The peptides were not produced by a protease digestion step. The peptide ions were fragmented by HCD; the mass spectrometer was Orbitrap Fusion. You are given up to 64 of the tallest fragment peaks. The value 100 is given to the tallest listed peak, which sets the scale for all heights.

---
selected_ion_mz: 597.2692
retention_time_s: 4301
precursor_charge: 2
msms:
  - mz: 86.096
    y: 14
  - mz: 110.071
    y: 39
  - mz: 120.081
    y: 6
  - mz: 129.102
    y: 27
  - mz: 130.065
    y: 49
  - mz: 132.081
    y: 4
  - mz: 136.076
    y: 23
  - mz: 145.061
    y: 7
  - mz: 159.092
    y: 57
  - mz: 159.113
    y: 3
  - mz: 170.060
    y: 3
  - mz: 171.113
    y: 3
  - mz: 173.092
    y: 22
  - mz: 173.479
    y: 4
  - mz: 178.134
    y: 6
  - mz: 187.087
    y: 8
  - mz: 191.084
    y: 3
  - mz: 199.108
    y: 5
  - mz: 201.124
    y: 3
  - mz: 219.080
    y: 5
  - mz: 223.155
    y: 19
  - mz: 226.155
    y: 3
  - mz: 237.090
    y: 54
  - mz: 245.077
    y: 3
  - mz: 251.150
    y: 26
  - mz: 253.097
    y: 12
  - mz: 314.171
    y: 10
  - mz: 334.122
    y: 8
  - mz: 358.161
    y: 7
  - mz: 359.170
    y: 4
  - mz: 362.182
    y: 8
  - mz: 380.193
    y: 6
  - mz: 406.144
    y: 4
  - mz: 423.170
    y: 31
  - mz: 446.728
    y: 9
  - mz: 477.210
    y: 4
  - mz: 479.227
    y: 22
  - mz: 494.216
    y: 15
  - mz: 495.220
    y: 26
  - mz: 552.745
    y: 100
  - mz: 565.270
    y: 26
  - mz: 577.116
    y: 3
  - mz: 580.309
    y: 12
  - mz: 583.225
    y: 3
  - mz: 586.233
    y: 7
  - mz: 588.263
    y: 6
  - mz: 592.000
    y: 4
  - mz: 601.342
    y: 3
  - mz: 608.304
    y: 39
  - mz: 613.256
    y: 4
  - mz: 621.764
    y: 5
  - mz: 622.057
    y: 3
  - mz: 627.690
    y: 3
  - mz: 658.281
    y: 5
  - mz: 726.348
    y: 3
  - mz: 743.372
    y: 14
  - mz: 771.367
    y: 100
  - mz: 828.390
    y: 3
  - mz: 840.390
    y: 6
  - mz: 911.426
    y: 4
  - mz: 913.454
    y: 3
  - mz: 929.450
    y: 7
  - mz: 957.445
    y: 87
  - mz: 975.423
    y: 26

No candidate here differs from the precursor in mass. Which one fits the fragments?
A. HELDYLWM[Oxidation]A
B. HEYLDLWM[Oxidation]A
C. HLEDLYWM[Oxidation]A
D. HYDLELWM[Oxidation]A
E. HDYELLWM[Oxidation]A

Option C. Ion matches (b and y): 9 for A, 7 for B, 11 for C, 7 for D and 8 for E.

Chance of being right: 99%
Annotated peaks: y2 237.090, y3 423.170, y4 586.233, b2 251.150, b3 380.193, b4 495.220, b5 608.304, b6 771.367, b7 957.445, b7^2 479.227, b8^2 552.745, y2-CH4SO 173.092, y2-H2O 219.080, y3-CH4SO 359.170, b3-H2O 362.182, b4-H2O 477.210, a2 223.155, a5 580.309, a6 743.372, a7 929.450, precursor-CH4SO^2 565.270, precursor-H2O^2 588.263, int. ED 245.077, int. WM[Oxidation] 334.122, int. LED 358.161, imm(L/I) 86.096, imm(H) 110.071, imm(Y) 136.076, imm(W) 159.092